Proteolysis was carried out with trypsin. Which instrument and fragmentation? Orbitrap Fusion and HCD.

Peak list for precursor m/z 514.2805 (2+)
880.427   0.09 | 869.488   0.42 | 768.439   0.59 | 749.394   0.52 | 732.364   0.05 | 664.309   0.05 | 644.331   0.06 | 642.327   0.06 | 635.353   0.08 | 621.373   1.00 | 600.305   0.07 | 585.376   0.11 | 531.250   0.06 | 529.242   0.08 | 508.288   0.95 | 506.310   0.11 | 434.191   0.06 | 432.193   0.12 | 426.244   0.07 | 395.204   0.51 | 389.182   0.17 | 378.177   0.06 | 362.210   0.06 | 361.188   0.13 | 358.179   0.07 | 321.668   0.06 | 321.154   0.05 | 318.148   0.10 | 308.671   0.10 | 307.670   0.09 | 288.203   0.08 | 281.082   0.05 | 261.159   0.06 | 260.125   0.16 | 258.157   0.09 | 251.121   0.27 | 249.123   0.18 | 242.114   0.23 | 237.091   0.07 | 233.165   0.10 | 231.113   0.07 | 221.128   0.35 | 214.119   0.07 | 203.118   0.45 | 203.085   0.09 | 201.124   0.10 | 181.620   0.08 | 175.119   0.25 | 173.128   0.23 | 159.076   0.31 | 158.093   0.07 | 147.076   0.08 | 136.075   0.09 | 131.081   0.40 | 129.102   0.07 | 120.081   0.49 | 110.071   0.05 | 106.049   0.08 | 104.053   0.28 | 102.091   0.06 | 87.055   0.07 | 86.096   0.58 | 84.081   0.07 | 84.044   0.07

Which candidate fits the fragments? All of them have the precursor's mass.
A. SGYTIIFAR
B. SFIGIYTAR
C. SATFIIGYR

C, SATFIIGYR. A count of matched b and y ions gives 2 for A, 1 for B and 8 for C.

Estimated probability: 99%
Annotated peaks: 175.119 (y1), 395.204 (y3), 508.288 (y4), 621.373 (y5), 768.439 (y6), 869.488 (y7), 159.076 (b2), 260.125 (b3), 158.093 (y1-NH3), 321.154 (y2-NH3), 378.177 (y3-NH3), 426.244 (y7-H2O++), 242.114 (b3-H2O), 389.182 (b4-H2O), 131.081 (a2), 221.128 (int(TF-CO)), 231.113 (int(TF-H2O)), 233.165 (int(FI-CO)), 249.123 (int(TF)), 261.159 (int(FI)), 362.210 (int(TFI)), 86.096 (immonium L/I), 120.081 (immonium F), 136.075 (immonium Y)